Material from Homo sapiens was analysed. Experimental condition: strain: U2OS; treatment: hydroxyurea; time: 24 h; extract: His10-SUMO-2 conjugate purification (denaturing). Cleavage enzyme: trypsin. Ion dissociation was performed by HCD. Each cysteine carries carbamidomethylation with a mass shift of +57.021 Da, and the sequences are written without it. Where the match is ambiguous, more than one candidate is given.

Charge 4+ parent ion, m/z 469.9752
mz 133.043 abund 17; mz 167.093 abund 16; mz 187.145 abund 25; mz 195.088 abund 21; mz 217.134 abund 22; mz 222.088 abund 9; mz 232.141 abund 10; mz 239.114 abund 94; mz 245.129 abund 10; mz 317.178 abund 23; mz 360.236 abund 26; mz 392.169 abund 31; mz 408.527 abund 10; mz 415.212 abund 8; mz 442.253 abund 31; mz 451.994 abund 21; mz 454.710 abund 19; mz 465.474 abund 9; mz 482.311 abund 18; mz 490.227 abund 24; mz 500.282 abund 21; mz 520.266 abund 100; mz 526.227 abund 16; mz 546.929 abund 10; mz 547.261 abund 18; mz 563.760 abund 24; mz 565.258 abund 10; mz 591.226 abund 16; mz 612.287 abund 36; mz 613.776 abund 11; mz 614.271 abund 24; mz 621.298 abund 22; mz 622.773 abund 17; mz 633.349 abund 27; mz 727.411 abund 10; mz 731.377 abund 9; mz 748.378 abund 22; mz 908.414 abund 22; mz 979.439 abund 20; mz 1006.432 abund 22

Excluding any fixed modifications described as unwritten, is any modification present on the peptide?
No, nothing to report.

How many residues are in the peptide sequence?
It has 16 residues.

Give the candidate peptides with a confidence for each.
#1 THTGEKPFACDICGRK	99%

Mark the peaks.
133.043 imm. C(cam); 217.134 internal PF-CO; 239.114 b2; 245.129 internal PF; 317.178 y5++; 360.236 y3; 408.527 y10+++; 454.710 y7++; 465.474 parent-H2O++++; 490.227 y8++; 520.266 y4; 526.227 b5; 546.929 y14+++; 547.261 y14+++ M+1; 563.760 y9++; 565.258 b10++; 591.226 internal PFACD; 612.287 y10++; 622.773 b11++; 633.349 y5; 748.378 y6; 908.414 y7; 979.439 y8

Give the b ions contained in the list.
b2, b5, b10 and b11.

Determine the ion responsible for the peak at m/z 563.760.
Peak at m/z 563.760, assigned y9++: the last 9 residues (FACDICGRK), charge 2+.